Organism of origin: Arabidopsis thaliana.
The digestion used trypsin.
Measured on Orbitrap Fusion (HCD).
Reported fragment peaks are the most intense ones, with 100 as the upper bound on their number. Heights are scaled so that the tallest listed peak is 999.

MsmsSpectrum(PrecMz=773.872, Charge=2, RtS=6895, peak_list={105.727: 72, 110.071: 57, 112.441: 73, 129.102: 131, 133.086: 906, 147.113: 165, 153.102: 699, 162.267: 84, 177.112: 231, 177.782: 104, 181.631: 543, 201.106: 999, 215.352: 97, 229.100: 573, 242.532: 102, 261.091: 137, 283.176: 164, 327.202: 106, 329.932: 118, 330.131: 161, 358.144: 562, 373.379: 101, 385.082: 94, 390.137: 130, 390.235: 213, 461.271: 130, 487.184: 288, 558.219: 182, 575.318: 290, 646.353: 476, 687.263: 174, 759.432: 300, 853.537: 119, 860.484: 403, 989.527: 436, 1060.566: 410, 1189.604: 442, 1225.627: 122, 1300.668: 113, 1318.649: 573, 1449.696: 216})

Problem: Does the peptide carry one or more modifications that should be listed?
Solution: Negative.

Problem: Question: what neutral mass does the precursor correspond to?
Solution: M = (m/z − 1.00728) × 2 = 1545.729 Da.

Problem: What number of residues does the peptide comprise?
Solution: Number of residues: 15.

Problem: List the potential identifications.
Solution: PMEEAETIANASGVK, 0.99

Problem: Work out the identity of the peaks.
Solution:
* 147.113 = y1 +K
* 390.235 = y4 +SGV
* 461.271 = y5 +A
* 575.318 = y6 +N
* 646.353 = y7 +A
* 759.432 = y8 +I
* 860.484 = y9 +T
* 989.527 = y10 +E
* 1060.566 = y11 +A
* 1189.604 = y12 +E
* 1318.649 = y13 +E
* 1449.696 = y14 +M
* 229.100 = b2 +PM
* 358.144 = b3 +E
* 487.184 = b4 +E
* 558.219 = b5 +A
* 687.263 = b6 +E
* 129.102 = y1-H2O
* 201.106 = a2
* 261.091 = ME internal
* 330.131 = EEA internal

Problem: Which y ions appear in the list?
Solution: y1, y4, y5, y6, y7, y8, y9, y10, y11, y12, y13 and y14.

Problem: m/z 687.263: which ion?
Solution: At m/z 687.263: b6, corresponding to the first 6 residues (PMEEAE), charge 1+.

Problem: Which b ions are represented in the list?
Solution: b2, b3, b4, b5 and b6.

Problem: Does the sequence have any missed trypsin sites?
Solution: No, none.